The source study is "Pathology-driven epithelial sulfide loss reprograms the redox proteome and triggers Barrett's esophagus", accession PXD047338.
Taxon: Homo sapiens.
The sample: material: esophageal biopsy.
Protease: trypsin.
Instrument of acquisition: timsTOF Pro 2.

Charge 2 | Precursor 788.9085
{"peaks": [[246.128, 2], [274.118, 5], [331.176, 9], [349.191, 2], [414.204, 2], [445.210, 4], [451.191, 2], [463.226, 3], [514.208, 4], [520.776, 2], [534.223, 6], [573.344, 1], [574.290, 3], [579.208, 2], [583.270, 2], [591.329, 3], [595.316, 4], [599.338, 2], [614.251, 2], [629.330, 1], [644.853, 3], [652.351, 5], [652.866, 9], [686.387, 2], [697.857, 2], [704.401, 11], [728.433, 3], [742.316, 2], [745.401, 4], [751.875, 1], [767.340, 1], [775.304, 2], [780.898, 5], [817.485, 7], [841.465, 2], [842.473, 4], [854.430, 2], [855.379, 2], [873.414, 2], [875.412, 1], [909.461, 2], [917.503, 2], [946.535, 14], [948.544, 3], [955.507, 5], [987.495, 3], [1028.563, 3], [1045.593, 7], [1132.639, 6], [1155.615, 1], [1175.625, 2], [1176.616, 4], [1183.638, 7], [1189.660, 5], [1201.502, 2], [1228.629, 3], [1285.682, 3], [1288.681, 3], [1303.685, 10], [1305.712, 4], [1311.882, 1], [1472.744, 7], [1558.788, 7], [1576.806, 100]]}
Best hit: SWNGSVEILKNW[+15.9949]K
Confidence in the match: moderate, 75%
Close rivals: none
Fragment annotation: {"parent": 1576.806, "y7": 946.535, "y5": 704.401, "y11": 1303.685, "y2-H2O": 331.176, "y8": 1045.593, "y12-NH3": 1472.744, "y6": 817.485, "y9": 1132.639, "y11++": 652.351, "y10": 1189.660, "b2": 274.118, "y12++": 745.401, "b5-H2O": 514.208, "y11-H2O": 1285.682, "y4-NH3": 574.290, "y8-NH3": 1028.563, "y3": 463.226, "y4": 591.329, "b11": 1228.629, "b8": 873.414, "b7-H2O": 742.316, "a2": 246.128, "y2": 349.191, "b6-NH3": 614.251}